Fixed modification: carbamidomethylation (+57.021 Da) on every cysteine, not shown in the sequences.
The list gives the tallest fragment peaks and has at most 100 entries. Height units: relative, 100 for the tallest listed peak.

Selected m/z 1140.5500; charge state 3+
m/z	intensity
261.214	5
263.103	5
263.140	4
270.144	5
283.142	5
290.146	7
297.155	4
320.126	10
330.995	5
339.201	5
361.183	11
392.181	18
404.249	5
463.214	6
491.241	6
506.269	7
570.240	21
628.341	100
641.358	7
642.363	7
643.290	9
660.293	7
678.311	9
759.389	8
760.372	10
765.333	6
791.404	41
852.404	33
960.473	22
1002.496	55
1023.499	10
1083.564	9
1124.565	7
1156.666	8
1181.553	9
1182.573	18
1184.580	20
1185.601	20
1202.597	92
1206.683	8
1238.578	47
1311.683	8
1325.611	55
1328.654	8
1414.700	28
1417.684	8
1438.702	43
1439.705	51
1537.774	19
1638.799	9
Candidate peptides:
1) (carb)-M(ox)KCDVDIRKDLYANTVLSGGTTMYPGIADR | strong, 90%
Modifications: carbamylation on the N-terminus and oxidation on M1; Elemental formula: C144H235N41O49S3; Backbone bonds with an ion: 11 of 29; Measured neutral mass: 3418.628 Da; Residues whose order the peaks leave open: M1-N14, G20-T21, T22-M23, P25-I27, D29-R30
Peak labels: 290.146: y2 | 339.201: internal PGIA | 361.183: y3 | 392.181: internal DLY | 628.341: y6 | 760.372: y15-18^2 | 791.404: y7 | 1023.499: y9 | 1181.553: y11 | 1238.578: y12 | 1325.611: y13 | 1438.702: y14 | 1439.705: y14 13C | 1537.774: y15 | 1638.799: y16

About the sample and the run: The material is from Homo sapiens. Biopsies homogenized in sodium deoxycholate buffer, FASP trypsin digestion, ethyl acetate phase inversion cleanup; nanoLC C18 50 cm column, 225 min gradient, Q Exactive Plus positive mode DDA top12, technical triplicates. Experimental condition: material: colon mucosa biopsy (sigmoid); clinical group: healthy control; method: nanoLC C18, Q Exactive Plus, positive DDA, label-free. The data were collected using HCD fragmentation.